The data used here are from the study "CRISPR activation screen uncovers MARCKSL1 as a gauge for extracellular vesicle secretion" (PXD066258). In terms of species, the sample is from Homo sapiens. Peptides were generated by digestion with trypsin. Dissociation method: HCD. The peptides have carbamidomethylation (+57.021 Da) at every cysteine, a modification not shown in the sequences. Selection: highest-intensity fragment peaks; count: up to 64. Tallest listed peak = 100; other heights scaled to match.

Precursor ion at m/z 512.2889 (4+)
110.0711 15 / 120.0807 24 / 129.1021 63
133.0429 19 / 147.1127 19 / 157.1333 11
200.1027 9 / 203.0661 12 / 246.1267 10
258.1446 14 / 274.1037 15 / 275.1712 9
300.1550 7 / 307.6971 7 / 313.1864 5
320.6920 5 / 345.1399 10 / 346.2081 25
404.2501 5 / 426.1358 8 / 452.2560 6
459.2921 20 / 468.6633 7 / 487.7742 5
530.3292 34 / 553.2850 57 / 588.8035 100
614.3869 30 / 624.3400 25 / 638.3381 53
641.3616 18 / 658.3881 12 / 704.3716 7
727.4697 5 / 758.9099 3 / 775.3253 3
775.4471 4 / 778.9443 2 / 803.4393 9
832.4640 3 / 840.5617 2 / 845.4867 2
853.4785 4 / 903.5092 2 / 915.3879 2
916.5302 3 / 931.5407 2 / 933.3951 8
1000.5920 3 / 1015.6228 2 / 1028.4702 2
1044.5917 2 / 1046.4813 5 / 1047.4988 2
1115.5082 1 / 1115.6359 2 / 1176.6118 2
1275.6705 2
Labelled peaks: 147.1127 = y1 +K, 275.1712 = y2 +Q, 346.2081 = y3 +A, 459.2921 = y4 +L, 530.3292 = y5 +A, 658.3881 = y6 +Q, 203.0661 = b2 +SD, 274.1037 = b3 +A, 345.1399 = b4 +A, 853.4785 = b9, 553.2850 = b11 2+ +HD, 588.8035 = b12 2+ +A, 1275.6705 = b13 +V, 638.3381 = b13 2+, 758.9099 = b15 2+ +IQ, 129.1021 = y1-H2O, 258.1446 = y2-NH3, 641.3616 = y6-NH3, 778.9443 = y15-NH3 2+, 200.1027 = int. QA, 313.1864 = int. IQA, 110.0711 = imm. H
Proposed peptide: SDAAKPLLGHDAVIQALAQK
Assignment confidence: high
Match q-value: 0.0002 | Taxon: Homo sapiens | Residues whose order the peaks leave open: S1-D2, K5-G9, H10-D11